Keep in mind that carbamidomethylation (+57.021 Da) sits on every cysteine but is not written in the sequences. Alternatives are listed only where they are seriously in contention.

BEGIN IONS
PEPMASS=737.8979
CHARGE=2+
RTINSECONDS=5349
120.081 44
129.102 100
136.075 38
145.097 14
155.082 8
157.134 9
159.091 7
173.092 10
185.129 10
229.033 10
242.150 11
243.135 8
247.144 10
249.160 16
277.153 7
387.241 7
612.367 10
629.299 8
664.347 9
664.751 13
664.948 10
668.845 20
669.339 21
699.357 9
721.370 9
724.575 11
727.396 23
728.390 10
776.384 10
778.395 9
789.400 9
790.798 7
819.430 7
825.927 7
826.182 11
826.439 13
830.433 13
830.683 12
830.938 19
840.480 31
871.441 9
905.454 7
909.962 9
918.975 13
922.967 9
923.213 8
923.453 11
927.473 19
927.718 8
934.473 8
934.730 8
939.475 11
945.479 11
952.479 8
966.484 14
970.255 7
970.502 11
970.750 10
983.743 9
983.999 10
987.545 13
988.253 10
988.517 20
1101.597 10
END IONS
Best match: KLQEIDIFNNQL
How sure: fairly high, 90%
Other candidates: none
Formula: C66H107N17O21 | Theoretical neutral mass: 1473.7827 Da | Mass error: -1.0 ppm | Explained intensity: 18% | Bond coverage: 5 of 11 | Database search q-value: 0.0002 | Precursor neutral mass: 1473.781 Da
Matched peaks: 120.081 (imm(F)) | 840.480 (b7+) | 727.396 (b6+) | 987.545 (b8+) | 242.150 (y2-H2O+) | 612.367 (b5+) | 1101.597 (b9+) | 243.135 (y2-NH3+)

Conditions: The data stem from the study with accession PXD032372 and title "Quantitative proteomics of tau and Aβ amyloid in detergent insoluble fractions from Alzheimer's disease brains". The origin of the sample is Homo sapiens. Recorded for this sample: material: frontal cortex; clinical group: Alzheimer's disease. The sample was digested using Lys-N. Fragmentation was carried out by HCD, with Orbitrap Eclipse as the instrument.